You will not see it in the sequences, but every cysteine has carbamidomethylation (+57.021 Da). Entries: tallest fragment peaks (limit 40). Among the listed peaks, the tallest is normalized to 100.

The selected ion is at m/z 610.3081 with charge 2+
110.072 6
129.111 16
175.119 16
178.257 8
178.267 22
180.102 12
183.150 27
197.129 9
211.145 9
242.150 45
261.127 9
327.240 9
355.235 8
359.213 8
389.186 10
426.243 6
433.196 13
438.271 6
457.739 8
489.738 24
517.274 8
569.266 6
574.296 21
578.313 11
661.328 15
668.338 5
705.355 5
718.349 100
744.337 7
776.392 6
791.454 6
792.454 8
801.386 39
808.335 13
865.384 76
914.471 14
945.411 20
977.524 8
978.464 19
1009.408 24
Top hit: AGIIM(+15.99)GSGGPSTR
P(correct): 99%
Modified residues: oxidation on M5 | Error: -0.8 ppm | Matched intensity: 65% | Bond coverage: 7 of 12 | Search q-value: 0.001 | Source protein: 3-oxoacyl-[acyl-carrier-protein] synthase 1 (fabB, Q2KE03) | Protein's organism: Rhizobium etli | Measured neutral mass: 1218.602 Da | Residues whose order the peaks leave open: A1-I3, G9-T12
What each peak is:
110.072 6 ?
129.111 16 ?
175.119 16 y1
178.257 8 ?
178.267 22 ?
180.102 12 ?
183.150 27 ?
197.129 9 ?
211.145 9 ?
242.150 45 b3
261.127 9 internal-IM(+15.99)
327.240 9 a4
355.235 8 b4
359.213 8 ?
389.186 10 ?
426.243 6 ?
433.196 13 y9++
438.271 6 b5-CH4SO
457.739 8 y10-CH4SO++
489.738 24 y10++
517.274 8 y5
569.266 6 ?
574.296 21 y6
578.313 11 parent-CH4SO++
661.328 15 y7
668.338 5 ?
705.355 5 ?
718.349 100 y8
744.337 7 ?
776.392 6 ?
791.454 6 ?
792.454 8 ?
801.386 39 y9-CH4SO
808.335 13 ?
865.384 76 y9
914.471 14 y10-CH4SO
945.411 20 ?
977.524 8 ?
978.464 19 y10
1009.408 24 ?

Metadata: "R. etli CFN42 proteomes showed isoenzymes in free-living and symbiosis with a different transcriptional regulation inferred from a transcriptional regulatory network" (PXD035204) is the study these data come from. The sample originates from Rhizobium etli CFN 42. Conditions of this sample: strain: CFN42; material: free-living cells; setting: free-living culture; time: 6 h growth; medium: minimal medium with ammonium chloride and succinate. The digestion used trypsin. For these measurements the instrument was LTQ and fragmentation was done by HCD.